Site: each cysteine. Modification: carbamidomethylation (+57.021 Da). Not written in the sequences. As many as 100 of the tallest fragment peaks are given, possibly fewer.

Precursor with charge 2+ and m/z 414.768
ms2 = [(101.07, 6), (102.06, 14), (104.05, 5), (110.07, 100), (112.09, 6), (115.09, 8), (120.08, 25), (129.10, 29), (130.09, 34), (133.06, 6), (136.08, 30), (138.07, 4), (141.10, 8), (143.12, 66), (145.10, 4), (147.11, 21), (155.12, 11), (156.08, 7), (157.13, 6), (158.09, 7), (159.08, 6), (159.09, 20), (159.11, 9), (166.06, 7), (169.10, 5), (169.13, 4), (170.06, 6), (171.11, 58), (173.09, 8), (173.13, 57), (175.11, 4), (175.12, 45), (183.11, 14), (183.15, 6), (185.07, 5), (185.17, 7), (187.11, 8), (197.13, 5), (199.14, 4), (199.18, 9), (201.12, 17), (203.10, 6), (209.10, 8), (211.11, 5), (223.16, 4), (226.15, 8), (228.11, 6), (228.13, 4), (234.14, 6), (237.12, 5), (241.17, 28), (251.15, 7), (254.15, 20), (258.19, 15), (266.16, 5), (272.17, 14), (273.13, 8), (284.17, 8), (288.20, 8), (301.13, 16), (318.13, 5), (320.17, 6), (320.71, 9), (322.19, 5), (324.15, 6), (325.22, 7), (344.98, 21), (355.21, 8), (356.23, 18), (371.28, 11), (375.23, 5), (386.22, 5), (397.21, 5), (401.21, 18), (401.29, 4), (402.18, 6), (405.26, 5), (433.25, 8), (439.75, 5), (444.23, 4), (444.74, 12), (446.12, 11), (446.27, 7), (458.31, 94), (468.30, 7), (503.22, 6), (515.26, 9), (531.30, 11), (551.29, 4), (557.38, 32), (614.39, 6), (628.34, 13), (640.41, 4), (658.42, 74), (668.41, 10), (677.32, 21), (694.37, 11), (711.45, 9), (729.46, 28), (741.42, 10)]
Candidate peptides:
#1 K[Acetyl]TVVALR	fair
#2 [Acetyl]-KTVVALR	speculative
Same sequence; the site is what is uncertain.
Measured neutral mass: 827.521 Da
Assigned peaks (first sequence):
imm(R-17) 112.09
a1 143.12
y1-17 158.09
y1 175.12
b2-18 254.15
y2 288.20
y6-18^2+ 320.71
y4 458.31
y5 557.38
y6-18 640.41
y6 658.42

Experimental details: The sample is from Oryza sativa. The study asks how the rice NAC transcription factor ONAC023 is moved into the nucleus under drought and heat stress. Anti-FLAG immunoprecipitation followed by mass spectrometry was done on seedlings of a line overexpressing FLAG-tagged ONAC023 and on wild-type seedlings, after drought or heat stress, in two repeats, to find interacting proteins. Conditions of this sample: strain: Zhonghua 11 (japonica); material: seedlings; extract: anti-FLAG immunoprecipitation, in-gel trypsin digest. The mass spectrometer used for acquisition was LTQ Orbitrap Velos.